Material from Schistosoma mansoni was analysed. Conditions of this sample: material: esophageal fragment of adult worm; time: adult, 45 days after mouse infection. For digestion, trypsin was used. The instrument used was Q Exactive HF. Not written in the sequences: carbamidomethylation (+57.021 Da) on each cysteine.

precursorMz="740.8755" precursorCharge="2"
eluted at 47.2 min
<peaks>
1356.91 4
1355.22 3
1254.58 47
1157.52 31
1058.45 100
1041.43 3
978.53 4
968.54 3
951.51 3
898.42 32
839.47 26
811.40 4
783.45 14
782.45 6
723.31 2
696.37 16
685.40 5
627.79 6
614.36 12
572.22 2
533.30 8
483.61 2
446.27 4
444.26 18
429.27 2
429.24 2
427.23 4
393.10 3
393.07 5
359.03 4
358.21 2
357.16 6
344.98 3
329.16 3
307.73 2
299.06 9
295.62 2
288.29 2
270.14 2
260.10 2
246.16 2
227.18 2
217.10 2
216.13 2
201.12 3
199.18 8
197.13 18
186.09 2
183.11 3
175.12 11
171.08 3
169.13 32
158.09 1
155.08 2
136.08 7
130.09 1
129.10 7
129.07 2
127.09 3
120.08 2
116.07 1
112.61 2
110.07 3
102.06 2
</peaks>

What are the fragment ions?
175.12 = y1 | 246.16 = y2 | 446.27 = y4 | 533.30 = y5 | 696.37 = y6 | 811.40 = y7 | 898.42 = y8 | 1058.45 = y9 | 1157.52 = y10 | 1254.58 = y11 | 627.79 = y11 2+ | 227.18 = b2 | 158.09 = y1-NH3 | 429.24 = y4-NH3 | 1041.43 = y9-NH3 | 199.18 = a2 | 169.13 = int PV-CO | 183.11 = int TV-H2O | 197.13 = int PV | 201.12 = int TV | 260.10 = int VC | 357.16 = int PVC | 136.08 = imm. Y

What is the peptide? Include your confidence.
ILPVCSDYSTVAR, probability 99%

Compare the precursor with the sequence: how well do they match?
theoretical_mz=740.8769; error=-1.8 ppm.

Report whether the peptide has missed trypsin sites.
Missed cleavages: none.

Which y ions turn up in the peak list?
y1, y2, y4, y5, y6, y7, y8, y9, y10 and y11.